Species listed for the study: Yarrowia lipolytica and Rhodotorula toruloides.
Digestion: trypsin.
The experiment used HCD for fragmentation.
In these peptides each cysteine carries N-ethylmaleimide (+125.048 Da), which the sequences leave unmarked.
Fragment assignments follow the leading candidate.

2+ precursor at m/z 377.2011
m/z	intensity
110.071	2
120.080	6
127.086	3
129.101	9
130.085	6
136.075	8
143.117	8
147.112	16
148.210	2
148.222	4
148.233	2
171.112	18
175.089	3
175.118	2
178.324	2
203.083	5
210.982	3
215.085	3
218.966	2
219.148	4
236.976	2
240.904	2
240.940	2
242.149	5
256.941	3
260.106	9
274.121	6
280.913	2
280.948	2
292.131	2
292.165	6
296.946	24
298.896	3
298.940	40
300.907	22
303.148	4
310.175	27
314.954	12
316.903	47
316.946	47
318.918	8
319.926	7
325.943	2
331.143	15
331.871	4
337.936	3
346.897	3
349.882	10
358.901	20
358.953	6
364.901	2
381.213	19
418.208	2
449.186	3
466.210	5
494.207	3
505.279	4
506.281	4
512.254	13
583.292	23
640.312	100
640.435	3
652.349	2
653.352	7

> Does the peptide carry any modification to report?
None.

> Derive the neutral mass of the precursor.
752.388 Da, the result of (m/z minus 1.00728) times 2.

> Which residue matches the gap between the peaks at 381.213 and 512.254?
Observed 131.041, residue mass 131.040, matched to methionine (M).

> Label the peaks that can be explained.
147.11 [y1], 310.18 [y2], 381.21 [y3], 512.25 [y4], 583.29 [y5], 640.31 [y6], 171.11 [b2], 242.15 [b3], 129.10 [y1-H2O], 130.09 [y1-NH3], 292.17 [y2-H2O], 143.12 [a2], 260.11 [internal GAM], 274.12 [internal AMA], 331.14 [internal GAMA], 136.08 [imm. Y]

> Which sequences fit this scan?
LGAMAYK, very high

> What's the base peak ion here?
The signal at m/z 640.312 is annotated y6: the last 6 residues (GAMAYK), charge 1+.

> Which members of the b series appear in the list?
b2 and b3.

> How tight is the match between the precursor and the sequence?
Theoretical m/z 377.2018; mass error -1.9 ppm.